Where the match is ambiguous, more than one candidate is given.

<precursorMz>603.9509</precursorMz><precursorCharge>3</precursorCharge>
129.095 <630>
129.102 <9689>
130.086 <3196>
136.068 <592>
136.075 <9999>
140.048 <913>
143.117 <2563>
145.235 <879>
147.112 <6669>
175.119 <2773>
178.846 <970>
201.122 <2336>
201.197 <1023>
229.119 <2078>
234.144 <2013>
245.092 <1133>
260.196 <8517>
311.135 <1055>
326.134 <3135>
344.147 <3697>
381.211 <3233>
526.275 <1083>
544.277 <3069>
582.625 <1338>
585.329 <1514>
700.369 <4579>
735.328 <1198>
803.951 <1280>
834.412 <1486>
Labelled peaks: y1 +K = 147.112; y2 +S = 234.144; y3 +F = 381.211; y4 +Y = 544.277; y6 +GV = 700.369; b6 = 735.328; y1-H2O = 129.102; y1-NH3 = 130.086; b2-NH3 = 245.092; internal EV-CO = 201.122; internal EV = 229.119; imm Y = 136.075
Proposed peptide: FNDKTEVEM[Oxidation]GVYFSK
Posterior probability: 0.99
Other contenders: nothing close
Mods: oxidation on M9 | Elemental formula: C81H120N18O27S | Matched intensity: 60% | Bond coverage: 6 of 14 | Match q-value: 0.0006

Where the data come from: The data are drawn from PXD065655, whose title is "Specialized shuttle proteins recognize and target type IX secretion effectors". The biological material was derived from Flavobacterium johnsoniae. Conditions of this sample: strain: CJ1827 (streptomycin-resistant derivative of ATCC 17061); material: cell lysate; medium: Casitone Yeast Extract (CYE); extract: anti-GFP co-immunoprecipitation after DSSO cross-linking. Enzyme used for proteolysis: trypsin. These spectra were measured on Q Exactive Plus. Charge deconvolution was applied to those fragments whose charge was readable.